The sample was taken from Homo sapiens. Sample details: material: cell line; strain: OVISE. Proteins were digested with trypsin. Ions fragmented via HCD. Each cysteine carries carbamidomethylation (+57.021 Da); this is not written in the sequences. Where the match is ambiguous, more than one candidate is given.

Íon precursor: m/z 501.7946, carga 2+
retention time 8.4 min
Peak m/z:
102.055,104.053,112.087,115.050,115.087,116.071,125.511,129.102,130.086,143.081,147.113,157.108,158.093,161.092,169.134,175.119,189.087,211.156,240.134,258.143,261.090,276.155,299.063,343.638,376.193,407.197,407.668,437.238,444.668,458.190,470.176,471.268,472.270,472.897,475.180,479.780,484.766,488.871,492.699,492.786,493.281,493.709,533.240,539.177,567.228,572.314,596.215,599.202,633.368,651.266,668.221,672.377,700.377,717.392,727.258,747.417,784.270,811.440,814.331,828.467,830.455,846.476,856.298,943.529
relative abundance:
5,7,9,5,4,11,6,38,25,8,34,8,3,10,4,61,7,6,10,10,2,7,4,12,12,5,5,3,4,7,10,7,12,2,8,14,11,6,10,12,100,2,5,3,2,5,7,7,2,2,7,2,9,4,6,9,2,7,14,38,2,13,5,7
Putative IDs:
#1 RVNTTQKR [0.99]
Formula: C40H75N17O13; Calculated monoisotopic mass: 1001.5730 Da; Explained intensity: 42%; Bond coverage: 7 of 7; Observed mass: 1001.575 Da; Stretches of unproven order: none
Explained peaks: y1 +R = 175.119; y5 = 633.368; y6 +N = 747.417; y7 +V = 846.476; b4 = 471.268; b5 +T = 572.314; b6 +Q = 700.377; b7 +K = 828.467; y1-H2O = 157.108; y1-NH3 = 158.093; b7-NH3 = 811.440; a6 = 672.377; parent-H2O^2 = 492.786; parent-NH3^2 = 493.281; immonium R-NH3 = 112.087